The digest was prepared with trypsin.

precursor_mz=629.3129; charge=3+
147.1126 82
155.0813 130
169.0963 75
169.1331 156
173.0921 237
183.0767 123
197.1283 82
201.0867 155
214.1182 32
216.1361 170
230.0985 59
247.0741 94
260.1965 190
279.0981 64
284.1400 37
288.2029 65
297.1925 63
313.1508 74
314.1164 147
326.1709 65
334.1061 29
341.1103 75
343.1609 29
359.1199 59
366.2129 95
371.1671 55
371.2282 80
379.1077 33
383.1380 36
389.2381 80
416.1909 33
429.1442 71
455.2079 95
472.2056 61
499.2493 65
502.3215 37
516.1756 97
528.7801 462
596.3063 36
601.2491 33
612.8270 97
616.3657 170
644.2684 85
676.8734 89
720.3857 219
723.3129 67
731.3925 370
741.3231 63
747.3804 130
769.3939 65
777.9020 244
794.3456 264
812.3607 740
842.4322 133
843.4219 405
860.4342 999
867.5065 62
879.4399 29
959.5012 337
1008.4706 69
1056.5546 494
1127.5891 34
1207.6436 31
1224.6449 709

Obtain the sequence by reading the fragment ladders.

The 3+ precursor ion, m/z 629.3129, has neutral mass 1884.917 Da.

y series, reading in from the C-terminus, initial value water plus a proton (19.018):
y1 147.1126: +128.0948 = K
y2 260.1965: +113.0839 = L/I
y3 389.2381: +129.0416 = E
y4 502.3215: +113.0834 = L/I
y5 616.3657: +114.0442 = N
y6 731.3925: +115.0268 = D
y7 860.4342: +129.0417 = E
y8 959.5012: +99.0670 = V
y9 1056.5546: +97.0534 = P
y10 1127.5891: +71.0345 = A
y11 1224.6449: +97.0558 = P
Intact peptide (MH+) less the final y ion: 661.28 = an unread stretch

The steps fix <gap 661.28>PAPVEDNLELK, where a mass stands for residues that they leave open. I and L are not distinguished.

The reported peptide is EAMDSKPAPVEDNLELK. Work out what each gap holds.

EAMDSK weighs 661.274, for the gap of 661.28.
The whole peptide comes to 1884.914 Da, against 1884.917 measured.

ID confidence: almost certain
Annotated peaks:
ion	m/z
y_1	147.11
int. PA	169.10
int. PV-CO	169.13
a_2	173.09
b_2-H2O	183.08
int. PV	197.13
b_2	201.09
int. MD	247.07
y_2	260.20
int. KPA	297.19
b_3-H2O	314.12
int. PVE	326.17
int. MDS	334.11
int. EDN-H2O	341.11
int. DNL	343.16
int. EDN	359.12
b_7-H2O(2+)	371.17
y_3-H2O	371.23
y_3	389.24
b_4-H2O	429.14
b_9-H2O(2+)	455.21
int. EDNL	472.21
y_4	502.32
b_5-H2O	516.18
y_9(2+)	528.78
y_11(2+)	612.83
y_5	616.37
b_6-H2O	644.27
y_12(2+)	676.87
y_13(2+)	720.39
y_6	731.39
b_7-H2O	741.32
y_14-NH3(2+)	769.39
y_14(2+)	777.90
b_8-H2O	812.36
y_15(2+)	843.42
y_7	860.43
y_8	959.50
b_10-H2O	1008.47
y_9	1056.55
y_10	1127.59
y_11	1224.64